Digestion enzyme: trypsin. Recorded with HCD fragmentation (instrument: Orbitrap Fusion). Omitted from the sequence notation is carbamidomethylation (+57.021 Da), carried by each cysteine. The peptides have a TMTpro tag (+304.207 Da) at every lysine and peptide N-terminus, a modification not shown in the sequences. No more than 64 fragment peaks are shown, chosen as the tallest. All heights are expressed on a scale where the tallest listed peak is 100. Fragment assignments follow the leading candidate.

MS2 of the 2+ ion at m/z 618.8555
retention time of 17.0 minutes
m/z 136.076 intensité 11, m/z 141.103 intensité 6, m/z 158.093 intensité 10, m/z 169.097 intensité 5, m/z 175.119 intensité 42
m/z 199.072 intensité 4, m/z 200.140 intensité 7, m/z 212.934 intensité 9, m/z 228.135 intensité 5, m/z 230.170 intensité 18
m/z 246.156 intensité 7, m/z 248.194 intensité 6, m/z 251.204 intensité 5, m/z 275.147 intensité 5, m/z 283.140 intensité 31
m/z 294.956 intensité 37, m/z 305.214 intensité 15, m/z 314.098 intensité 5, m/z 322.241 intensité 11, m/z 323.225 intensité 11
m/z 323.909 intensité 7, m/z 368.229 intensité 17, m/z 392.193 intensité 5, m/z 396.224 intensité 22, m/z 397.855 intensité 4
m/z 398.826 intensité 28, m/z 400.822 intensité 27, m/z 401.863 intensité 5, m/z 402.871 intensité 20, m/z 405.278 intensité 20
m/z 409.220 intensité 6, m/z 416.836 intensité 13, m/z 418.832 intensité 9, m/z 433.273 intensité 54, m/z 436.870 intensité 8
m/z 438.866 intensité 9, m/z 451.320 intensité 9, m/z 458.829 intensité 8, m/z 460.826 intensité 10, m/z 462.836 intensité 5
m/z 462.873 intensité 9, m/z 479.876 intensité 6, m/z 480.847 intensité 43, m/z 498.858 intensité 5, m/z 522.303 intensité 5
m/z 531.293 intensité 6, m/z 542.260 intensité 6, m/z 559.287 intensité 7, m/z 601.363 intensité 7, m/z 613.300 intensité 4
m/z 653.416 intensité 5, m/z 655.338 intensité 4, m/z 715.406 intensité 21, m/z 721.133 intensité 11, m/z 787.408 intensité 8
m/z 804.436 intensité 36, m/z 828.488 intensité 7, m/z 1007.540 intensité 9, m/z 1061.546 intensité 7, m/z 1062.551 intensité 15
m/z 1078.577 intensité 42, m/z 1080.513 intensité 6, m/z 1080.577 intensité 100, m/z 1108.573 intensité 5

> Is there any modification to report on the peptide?
No, there is none to report.

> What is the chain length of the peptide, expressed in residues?
Peptide length = 8 residues.

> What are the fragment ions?
  175.12 y1
  246.16 y2
  409.22 y3
  522.30 y4
  804.44 y7
  433.27 b1
  601.36 b3
  715.41 b4
  828.49 b5
  158.09 y1-NH3
  392.19 y3-NH3
  787.41 y7-NH3
  405.28 a1
  283.14 PAN internal
  396.22 PANI internal
  559.29 PANIY internal
  136.08 imm. Y
  305.21 cleaved tag

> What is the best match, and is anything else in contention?
QPANIYAR
Probability: 0.99

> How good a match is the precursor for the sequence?
By calculation the m/z is 618.8546, which means an error of +1.4 ppm.

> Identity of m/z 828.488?
m/z 828.488 is labelled b5, which refers to the first 5 residues (QPANI), charge 1+.

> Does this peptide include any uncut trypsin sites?
Count: 0.